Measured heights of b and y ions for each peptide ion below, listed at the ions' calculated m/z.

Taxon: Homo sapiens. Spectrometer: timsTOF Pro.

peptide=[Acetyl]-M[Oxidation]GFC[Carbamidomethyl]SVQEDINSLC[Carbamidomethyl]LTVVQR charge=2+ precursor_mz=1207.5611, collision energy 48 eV
-----
402.246=33 y3
501.314=80 y4
602.362=54 y5
715.446=66 y6
875.477=52 y7
988.561=100 y8
1075.593=60 y9
1189.636=78 y10
1302.720=84 y11
1417.747=8 y12
1546.789=28 y13
1674.848=53 y14
-----

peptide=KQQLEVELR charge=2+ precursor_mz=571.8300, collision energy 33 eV
-----
288.203=70 y2
385.219=52 b3
417.246=59 y3
516.314=69 y4
627.346=44 b5
645.357=63 y5
726.414=53 b6
758.441=81 y6
855.457=34 b7
886.499=50 y7
1014.558=100 y8
-----

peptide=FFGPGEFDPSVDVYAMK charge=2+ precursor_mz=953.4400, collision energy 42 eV
-----
349.190=100 y3
512.254=40 y4
611.322=67 y5
635.282=79 b6
726.349=6 y6
782.351=56 b7
825.417=19 y7
897.378=36 b8
912.450=41 y8
1009.502=59 y9
1124.529=41 y10
1271.598=44 y11
1295.558=79 b12
1457.662=22 y13
1611.736=71 y15
-----

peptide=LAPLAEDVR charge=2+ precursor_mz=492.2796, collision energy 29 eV
-----
274.187=48 y2
389.214=31 y3
589.294=100 y5
702.378=36 y6
799.431=31 y7
870.468=27 y8
-----